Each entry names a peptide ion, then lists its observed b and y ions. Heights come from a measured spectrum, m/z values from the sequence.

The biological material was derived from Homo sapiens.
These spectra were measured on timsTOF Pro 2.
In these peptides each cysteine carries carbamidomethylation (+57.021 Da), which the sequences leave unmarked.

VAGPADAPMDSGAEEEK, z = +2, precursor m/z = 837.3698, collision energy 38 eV
534.241 [60] <y4>
582.288 [100] <b7>
662.299 [51] <y6>
995.399 [43] <y9>
1092.451 [58] <y10>
1163.489 [35] <y11>
1527.627 [32] <b16>

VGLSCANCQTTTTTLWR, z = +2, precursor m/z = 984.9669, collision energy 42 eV
575.330 [89] <y4>
676.378 [100] <y5>
702.324 [58] <b7>
777.425 [68] <y6>
878.473 [53] <y7>
979.521 [22] <y8>
1107.579 [59] <y9>
1267.610 [42] <y10>

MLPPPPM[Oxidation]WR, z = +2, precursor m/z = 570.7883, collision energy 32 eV
439.237 [52] <b4>
605.286 [33] <y4>
702.339 [77] <y5>
799.392 [50] <y6>
896.445 [100] <y7>

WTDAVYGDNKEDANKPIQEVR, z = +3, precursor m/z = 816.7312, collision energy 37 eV
288.134 [66] <b2>
474.198 [56] <b4>
492.285 [69] <y8 2+>
573.267 [22] <b5>
585.317 [58] <y10 2+>
644.373 [47] <y5>
649.839 [85] <y11 2+>
741.425 [91] <y6>
770.908 [46] <y13 2+>
856.932 [69] <y15 2+>
869.520 [27] <y7>
938.463 [56] <y16 2+>
987.998 [31] <y17 2+>
1022.421 [9] <b9>
1023.516 [31] <y18 2+>
1081.030 [100] <y19 2+>
1088.003 [31] <b19 2+>
1131.553 [73] <y20 2+>
1298.670 [40] <y11>
1426.765 [39] <y12>

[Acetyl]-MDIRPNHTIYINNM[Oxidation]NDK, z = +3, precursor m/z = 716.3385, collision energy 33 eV
262.140 [61] <y2>
376.183 [84] <y3>
453.716 [88] <b7 2+>
504.240 [88] <b8 2+>
514.229 [48] <y8 2+>
523.218 [51] <y4>
558.270 [36] <b4>
560.782 [61] <b9 2+>
637.261 [39] <y5>
642.314 [65] <b10 2+>
689.825 [39] <y11 2+>
698.856 [100] <b11 2+>
751.304 [64] <y6>
755.877 [62] <b12 2+>
769.366 [84] <b6>
795.372 [52] <y13 2+>
864.388 [70] <y7>
906.425 [39] <b7>
929.965 [34] <y15 2+>
1000.951 [48] <b16 2+>
1027.451 [58] <y8>
1140.535 [30] <y9>

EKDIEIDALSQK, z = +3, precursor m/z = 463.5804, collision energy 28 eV
362.203 [66] <y3>
373.172 [74] <b3>
475.287 [56] <y4>
486.256 [57] <b4>
546.325 [83] <y5>
566.298 [62] <y10 2+>
615.298 [100] <b5>
661.352 [94] <y6>
728.383 [50] <b6>
774.436 [87] <y7>
843.409 [81] <b7>
914.447 [62] <b8>

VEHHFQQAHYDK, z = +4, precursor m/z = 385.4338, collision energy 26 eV
262.140 [71] <y2>
425.203 [39] <y3>
562.262 [56] <y4>
587.275 [100] <y9 2+>
633.299 [45] <y5>
889.416 [68] <y7>
1036.485 [47] <y8>

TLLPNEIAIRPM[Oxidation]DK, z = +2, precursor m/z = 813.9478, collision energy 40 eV
215.139 [100] <b2>
328.223 [50] <b3>
506.228 [72] <y4>
662.329 [55] <y5>
775.413 [87] <y6>
846.450 [45] <y7>
959.534 [59] <y8>
1412.757 [48] <y12>

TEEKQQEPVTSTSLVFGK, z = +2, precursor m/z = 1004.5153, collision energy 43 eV
351.203 [100] <y3>
360.140 [61] <b3>
488.235 [94] <b4>
563.355 [60] <y5>
616.294 [70] <b5>
744.352 [65] <b6>
838.467 [81] <y8>
873.395 [35] <b7>
939.515 [59] <y9>
1135.636 [30] <y11>
1264.678 [31] <y12>
1358.643 [30] <b12>

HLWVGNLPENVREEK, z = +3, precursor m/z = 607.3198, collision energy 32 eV
251.150 [43] <b2>
276.155 [24] <y2>
405.198 [27] <y3>
437.230 [24] <b3>
500.757 [80] <y8 2+>
536.298 [18] <b4>
557.299 [23] <y9 2+>
561.299 [42] <y4>
593.319 [23] <b5>
614.320 [2] <y10 2+>
642.831 [25] <y11 2+>
660.367 [17] <y5>
692.365 [30] <y12 2+>
707.362 [100] <b6>
708.381 [22] <b12 2+>
774.410 [15] <y6>
785.405 [33] <y13 2+>
820.446 [17] <b7>
837.423 [19] <b14 2+>
841.947 [34] <y14 2+>
903.453 [25] <y7>
1000.506 [43] <y8>
1284.654 [21] <y11>
1383.723 [8] <y12>

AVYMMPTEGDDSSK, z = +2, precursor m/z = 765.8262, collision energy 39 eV
334.176 [76] <b3>
436.204 [100] <y4>
465.217 [100] <b4>
596.257 [94] <b5>
838.342 [78] <y8>
935.395 [87] <y9>
1066.436 [88] <y10>

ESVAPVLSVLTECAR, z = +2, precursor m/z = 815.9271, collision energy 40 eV
316.150 [100] <b3>
387.187 [47] <b4>
406.187 [36] <y3>
484.240 [38] <b5>
636.277 [52] <y5>
696.393 [34] <b7>
749.361 [32] <y6>
783.425 [35] <b8>
848.429 [58] <y7>
935.461 [54] <y8>
1048.546 [37] <y9>
1225.667 [23] <b12>
1244.667 [31] <y11>
1315.704 [50] <y12>

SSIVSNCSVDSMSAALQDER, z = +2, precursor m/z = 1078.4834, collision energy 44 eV
288.155 [84] <b3>
304.162 [90] <y2>
387.224 [100] <b4>
419.188 [79] <y3>
474.256 [50] <b5>
547.247 [66] <y4>
588.299 [61] <b6>
660.331 [60] <y5>
731.368 [55] <y6>
748.329 [6] <b7>
802.405 [94] <y7>
889.437 [12] <y8>
1020.478 [75] <y9>
1049.457 [47] <b10>
1136.489 [53] <b11>
1222.537 [84] <y11>
1267.529 [55] <b12>